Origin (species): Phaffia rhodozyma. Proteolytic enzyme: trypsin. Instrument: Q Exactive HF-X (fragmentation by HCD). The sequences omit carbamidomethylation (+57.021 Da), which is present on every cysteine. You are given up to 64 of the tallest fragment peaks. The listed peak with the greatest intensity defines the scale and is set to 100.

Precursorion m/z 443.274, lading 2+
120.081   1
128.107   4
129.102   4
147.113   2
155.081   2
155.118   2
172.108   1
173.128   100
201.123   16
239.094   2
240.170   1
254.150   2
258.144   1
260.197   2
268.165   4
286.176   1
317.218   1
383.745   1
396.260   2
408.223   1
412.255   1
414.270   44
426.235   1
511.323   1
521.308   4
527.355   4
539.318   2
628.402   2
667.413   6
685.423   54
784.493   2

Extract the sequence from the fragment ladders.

With a charge of 2+, the precursor at m/z 443.274 amounts to 884.533 Da as a neutral molecule.

Take water plus a proton (19.018) as the start and read the y series from the C-terminus:
y1 147.113: +128.095 = K
y2 260.197: +113.084 = L/I
y3 317.218: +57.021 = G
y4 414.270: +97.052 = P
y5 527.355: +113.085 = L/I
y6 628.402: +101.047 = T
y7 685.423: +57.021 = G
y8 784.493: +99.070 = V
Beyond the last y ion, up to the whole peptide (MH+): 101.05 = T

The b series is read from the N-terminus and starts from a proton (1.007):
b2 201.123: +200.116 = a mass that would fit L/I + S, or T + V
b3 258.144: +57.021 = G

The match is TVGTLPGLK (calculated mass 884.533 Da). The masses do not tell L from I, so that choice is not read from the ladders.

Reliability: very strong, 99%
Peak annotations: 147.113 [y1+], 260.197 [y2+], 317.218 [y3+], 414.270 [y4+], 527.355 [y5+], 628.402 [y6+], 685.423 [y7+], 784.493 [y8+], 201.123 [b2+], 258.144 [b3+], 129.102 [y1-H2O+], 396.260 [y4-H2O+], 667.413 [y7-H2O+], 383.745 [y8-H2O++], 173.128 [a2+], 155.081 [int. PG], 268.165 [int. LPG]